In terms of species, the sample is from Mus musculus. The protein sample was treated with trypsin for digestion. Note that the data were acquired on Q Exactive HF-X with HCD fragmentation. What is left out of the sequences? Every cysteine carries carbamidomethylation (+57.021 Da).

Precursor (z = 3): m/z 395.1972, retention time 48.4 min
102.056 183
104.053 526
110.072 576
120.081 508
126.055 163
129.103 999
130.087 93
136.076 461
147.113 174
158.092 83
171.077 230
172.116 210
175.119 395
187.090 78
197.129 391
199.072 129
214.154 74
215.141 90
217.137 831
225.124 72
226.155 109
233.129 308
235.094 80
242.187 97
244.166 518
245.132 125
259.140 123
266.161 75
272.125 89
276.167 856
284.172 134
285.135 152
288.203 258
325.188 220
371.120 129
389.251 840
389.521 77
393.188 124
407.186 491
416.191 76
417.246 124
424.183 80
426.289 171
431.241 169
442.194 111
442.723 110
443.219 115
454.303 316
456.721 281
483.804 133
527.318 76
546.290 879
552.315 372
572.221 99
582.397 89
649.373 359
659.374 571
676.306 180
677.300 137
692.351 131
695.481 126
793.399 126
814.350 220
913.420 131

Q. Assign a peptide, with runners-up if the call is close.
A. KMMTGGFFHK
Match probability: 0.99
Also possible: nothing close

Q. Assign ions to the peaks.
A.
147.113 → y1+
284.172 → y2+
431.241 → y3+
692.351 → y6+
793.399 → y7+
129.103 → y1-H2O+
130.087 → y1-NH3+
266.161 → y2-H2O+
187.090 → b3-H2O++
442.194 → b8-NH3++
389.521 → precursor-NH3+++
104.053 → Imm-M
110.072 → Imm-H
120.081 → Imm-F

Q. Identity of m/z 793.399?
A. m/z 793.399 represents y7+, namely the last 7 residues (TGGFFHK), charge 1+.

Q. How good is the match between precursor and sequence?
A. Since the calculated m/z is 395.1965, the error works out to +1.7 ppm.